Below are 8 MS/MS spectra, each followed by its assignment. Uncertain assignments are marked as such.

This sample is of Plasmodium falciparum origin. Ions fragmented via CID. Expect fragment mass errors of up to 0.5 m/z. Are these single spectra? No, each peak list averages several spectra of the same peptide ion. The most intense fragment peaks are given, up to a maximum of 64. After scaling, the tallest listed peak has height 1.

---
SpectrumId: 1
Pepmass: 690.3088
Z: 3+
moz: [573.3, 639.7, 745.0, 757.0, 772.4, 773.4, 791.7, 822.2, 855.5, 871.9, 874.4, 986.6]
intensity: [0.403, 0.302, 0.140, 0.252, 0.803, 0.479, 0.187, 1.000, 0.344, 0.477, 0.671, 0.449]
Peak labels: 772.4 is y6; 986.6 is y8; 757.0 is b13++; 573.3 is y5-H3PO4; 822.2 is y14-H3PO4++; 791.7 is b14-H3PO4++; 773.4 is y6 M+1
ID: NTIHEDKNMITTNS(ph)NTR, 45% / NTIHEDKNMITTNSNT(ph)R, 25% / NTIHEDKNMITT(ph)NSNTR, 10% / NTIHEDKNMIT(ph)TNSNTR, 10%

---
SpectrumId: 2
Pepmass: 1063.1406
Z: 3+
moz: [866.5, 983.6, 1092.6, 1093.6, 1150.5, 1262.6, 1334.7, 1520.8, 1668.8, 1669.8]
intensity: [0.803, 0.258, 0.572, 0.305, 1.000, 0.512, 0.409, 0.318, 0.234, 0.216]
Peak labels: 1092.6 is y10; 1262.6 is y12; 1668.8 is b14; 983.6 is b9-H3PO4; 1093.6 is y10 M+1; 1669.8 is b14 M+1
ID: LLSS(ph)EKEDVC(cam)EQAVWALGNIAGDSAEC(cam)R, 30% / LLS(ph)SEKEDVC(cam)EQAVWALGNIAGDSAEC(cam)R, 30%

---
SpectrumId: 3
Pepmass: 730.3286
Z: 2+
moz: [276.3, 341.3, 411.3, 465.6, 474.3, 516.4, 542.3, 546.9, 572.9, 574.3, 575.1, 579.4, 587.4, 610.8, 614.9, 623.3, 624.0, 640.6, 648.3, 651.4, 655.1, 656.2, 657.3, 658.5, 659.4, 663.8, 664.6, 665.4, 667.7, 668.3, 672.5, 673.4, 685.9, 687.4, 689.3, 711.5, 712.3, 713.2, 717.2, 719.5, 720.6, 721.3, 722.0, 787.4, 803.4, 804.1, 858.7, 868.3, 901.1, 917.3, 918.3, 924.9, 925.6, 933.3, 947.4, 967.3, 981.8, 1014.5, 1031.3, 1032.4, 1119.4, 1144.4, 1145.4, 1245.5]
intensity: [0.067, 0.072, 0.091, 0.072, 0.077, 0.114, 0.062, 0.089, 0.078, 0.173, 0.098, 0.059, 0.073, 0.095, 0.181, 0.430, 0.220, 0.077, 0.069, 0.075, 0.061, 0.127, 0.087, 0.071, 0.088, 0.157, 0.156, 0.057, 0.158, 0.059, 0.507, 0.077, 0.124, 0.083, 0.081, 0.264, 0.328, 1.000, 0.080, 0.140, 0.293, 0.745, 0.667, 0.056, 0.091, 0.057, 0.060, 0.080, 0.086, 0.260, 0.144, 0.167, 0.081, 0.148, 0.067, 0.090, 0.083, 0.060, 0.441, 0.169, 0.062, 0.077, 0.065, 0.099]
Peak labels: 276.3 is y2; 542.3 is y4; 656.2 is y5; 803.4 is y6; 917.3 is y7; 1031.3 is y8; 516.4 is y8++; 1144.4 is y9; 572.9 is y9++; 1245.5 is y10; 623.3 is y10++; 933.3 is y8-H3PO4; 1014.5 is y8-NH3; 574.3 is y10-H3PO4++; 411.3 is b4-H2O; 787.4 is b7-NH3; 721.3 is precursor-H2O++; 1032.4 is y8 M+1; 1145.4 is y9 M+1
ID: TLTINNM(ox)NS(ph)VEK, 99%
Stretches of unproven order: T1-L2, S9-V10, E11-K12

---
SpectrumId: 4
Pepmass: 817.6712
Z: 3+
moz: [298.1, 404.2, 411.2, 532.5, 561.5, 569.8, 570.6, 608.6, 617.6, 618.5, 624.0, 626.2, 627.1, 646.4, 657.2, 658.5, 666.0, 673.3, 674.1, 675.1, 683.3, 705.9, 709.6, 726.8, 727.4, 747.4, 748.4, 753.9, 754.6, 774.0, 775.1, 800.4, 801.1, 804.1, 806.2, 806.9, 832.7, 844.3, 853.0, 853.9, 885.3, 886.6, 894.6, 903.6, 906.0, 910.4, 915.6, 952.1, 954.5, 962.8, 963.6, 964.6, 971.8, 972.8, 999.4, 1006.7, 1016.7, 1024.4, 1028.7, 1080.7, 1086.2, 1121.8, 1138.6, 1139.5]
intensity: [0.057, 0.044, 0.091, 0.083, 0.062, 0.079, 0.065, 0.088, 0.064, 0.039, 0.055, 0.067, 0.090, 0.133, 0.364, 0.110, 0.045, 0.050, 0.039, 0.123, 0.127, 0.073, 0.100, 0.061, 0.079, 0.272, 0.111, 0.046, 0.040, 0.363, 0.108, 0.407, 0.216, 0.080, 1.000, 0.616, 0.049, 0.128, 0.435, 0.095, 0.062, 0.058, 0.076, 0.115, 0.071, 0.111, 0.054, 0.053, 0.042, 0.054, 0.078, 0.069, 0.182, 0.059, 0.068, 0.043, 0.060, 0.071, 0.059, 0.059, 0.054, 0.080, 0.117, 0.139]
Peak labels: 404.2 is y3; 532.5 is y4; 646.4 is y5; 747.4 is y6; 910.4 is y7; 1138.6 is y9; 683.3 is y11++; 971.8 is y16++; 1028.7 is y17++; 885.3 is b7; 999.4 is b8; 657.2 is b11++; 853.0 is b14++; 903.6 is b15++; 298.1 is b3-H3PO4; 411.2 is b4-H3PO4; 673.3 is b6-H3PO4; 608.6 is b11-H3PO4++; 804.1 is b14-H3PO4++; 748.4 is y6 M+1
ID: NNS(ph)IDM(ox)NNSNINNYTNQQTR, 98%
Stretches of unproven order: N1-S3, D5-N7, N10-I11, Q18-R20

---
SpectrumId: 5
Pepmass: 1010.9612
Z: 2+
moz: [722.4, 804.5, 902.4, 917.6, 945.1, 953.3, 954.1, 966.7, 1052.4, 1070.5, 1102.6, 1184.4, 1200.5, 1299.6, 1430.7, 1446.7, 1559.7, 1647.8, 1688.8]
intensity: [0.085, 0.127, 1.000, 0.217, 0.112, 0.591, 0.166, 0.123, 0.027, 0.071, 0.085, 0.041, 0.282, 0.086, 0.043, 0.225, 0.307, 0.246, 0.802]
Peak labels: 1200.5 is y10; 1299.6 is y11; 1647.8 is y14; 722.4 is b6; 1559.7 is b13; 1688.8 is b14; 1070.5 is y9-NH3; 1102.6 is y10-H3PO4; 804.5 is b7-NH3; 917.6 is b8-NH3; 902.4 is y8-H2O or b16-H3PO4++; 1446.7 is y12 or b12
ID: IFLSNFVLS(ph)DDDLENVT, 85%
Stretches of unproven order: I1-L3, S4-F6, L8-L13, N15-T17

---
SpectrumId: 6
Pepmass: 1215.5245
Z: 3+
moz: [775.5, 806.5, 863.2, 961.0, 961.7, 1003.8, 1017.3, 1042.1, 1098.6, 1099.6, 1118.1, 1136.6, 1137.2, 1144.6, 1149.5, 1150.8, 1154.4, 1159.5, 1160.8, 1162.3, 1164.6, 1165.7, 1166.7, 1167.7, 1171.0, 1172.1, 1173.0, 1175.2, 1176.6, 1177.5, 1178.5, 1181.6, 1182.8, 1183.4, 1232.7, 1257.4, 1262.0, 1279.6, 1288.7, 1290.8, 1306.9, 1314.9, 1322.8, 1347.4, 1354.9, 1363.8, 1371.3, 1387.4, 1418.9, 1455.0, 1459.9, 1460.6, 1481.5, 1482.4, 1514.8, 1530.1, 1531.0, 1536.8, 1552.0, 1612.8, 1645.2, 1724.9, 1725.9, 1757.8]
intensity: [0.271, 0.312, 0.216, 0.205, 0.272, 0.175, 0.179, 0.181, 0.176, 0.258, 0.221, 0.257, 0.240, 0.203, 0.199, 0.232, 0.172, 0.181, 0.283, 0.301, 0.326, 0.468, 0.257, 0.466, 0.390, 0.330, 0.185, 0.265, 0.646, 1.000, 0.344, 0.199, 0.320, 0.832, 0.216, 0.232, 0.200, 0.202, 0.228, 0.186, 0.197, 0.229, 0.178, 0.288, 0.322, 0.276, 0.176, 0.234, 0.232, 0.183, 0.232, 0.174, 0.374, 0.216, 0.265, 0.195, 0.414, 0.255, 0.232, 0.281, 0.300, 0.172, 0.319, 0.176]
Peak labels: 775.5 is y6; 1003.8 is y8; 1232.7 is y10; 1514.8 is y12; 1757.8 is y14; 961.0 is y15++; 1363.8 is y22++; 1645.2 is y27++; 806.5 is b7; 1724.9 is b15; 863.2 is b15++; 1149.5 is b19++; 1257.4 is y21-H3PO4++; 1314.9 is y22-H3PO4++; 1371.3 is y23-H3PO4++; 1481.5 is y25-H3PO4++; 1144.6 is b10-H2O; 1182.8 is precursor-H3PO4+++
ID: NELTQGYIDKDGNYIYNES(ph)DNDEVEEAWLK, 90% / NELTQGYIDKDGNYIY(ph)NESDNDEVEEAWLK, 5%
Stretches of unproven order: N1-L3, T4-Y7, D9-I15, N17-E18, N21-D22, E23-V24, E25-K30

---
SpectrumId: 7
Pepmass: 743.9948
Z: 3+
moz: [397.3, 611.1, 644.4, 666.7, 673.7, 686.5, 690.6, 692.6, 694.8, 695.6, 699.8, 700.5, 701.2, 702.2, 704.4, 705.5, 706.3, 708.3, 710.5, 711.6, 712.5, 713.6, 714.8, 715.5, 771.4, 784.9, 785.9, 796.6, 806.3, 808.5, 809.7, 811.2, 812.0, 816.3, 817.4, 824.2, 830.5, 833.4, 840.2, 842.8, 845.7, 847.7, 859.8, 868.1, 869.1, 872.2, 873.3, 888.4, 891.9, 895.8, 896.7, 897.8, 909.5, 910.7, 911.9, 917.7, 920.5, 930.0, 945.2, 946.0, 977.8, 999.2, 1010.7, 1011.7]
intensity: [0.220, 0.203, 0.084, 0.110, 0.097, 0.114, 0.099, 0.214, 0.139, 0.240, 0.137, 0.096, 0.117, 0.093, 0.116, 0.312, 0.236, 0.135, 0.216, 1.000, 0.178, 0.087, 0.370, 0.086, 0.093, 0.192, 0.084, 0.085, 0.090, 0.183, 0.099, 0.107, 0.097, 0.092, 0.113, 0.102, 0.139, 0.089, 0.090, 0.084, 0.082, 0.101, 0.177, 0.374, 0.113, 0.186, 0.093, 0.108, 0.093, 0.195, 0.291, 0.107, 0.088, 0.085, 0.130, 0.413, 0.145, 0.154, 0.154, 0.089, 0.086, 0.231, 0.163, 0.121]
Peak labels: 397.3 is y3; 611.1 is y10++; 806.3 is y13++; 920.5 is y15++; 868.1 is b14++; 917.7 is b15++; 711.6 is precursor-H3PO4+++
ID: NYINNDLYS(ph)NSNELVYSK, 40% / NYINNDLYSNS(ph)NELVYSK, 40% / NYINNDLY(ph)SNSNELVYSK, 5%

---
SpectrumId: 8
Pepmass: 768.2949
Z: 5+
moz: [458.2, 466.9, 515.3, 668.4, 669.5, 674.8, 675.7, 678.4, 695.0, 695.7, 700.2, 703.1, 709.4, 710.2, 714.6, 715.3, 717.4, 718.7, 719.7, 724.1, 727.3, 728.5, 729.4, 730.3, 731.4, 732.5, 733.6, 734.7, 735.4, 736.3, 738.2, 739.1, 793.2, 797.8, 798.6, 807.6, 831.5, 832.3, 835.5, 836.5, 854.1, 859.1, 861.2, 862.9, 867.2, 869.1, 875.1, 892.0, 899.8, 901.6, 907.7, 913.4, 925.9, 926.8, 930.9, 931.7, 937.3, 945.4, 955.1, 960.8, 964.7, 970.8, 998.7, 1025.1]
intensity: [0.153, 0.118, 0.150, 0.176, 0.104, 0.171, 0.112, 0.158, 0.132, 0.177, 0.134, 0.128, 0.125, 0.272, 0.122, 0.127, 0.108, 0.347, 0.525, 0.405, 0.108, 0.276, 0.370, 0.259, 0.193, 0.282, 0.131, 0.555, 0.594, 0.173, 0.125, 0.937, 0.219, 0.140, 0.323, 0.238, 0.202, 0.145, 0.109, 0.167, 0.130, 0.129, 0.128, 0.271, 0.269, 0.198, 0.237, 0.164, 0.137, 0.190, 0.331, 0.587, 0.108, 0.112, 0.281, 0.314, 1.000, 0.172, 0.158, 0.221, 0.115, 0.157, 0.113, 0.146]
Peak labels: 668.4 is y5; 831.5 is y6; 945.4 is y7; 937.3 is y15++; 913.4 is y22+++; 515.3 is b4; 678.4 is b5; 724.1 is b12++; 466.9 is b8-H3PO4++; 732.5 is b13-H3PO4++
ID: KRDDYS(ph)NAADDDDHEHHHDHSNNSNYYNDEK, 45% / KRDDYSNAADDDDHEHHHDHSNNS(ph)NYYNDEK, 25% / KRDDYSNAADDDDHEHHHDHS(ph)NNSNYYNDEK, 20%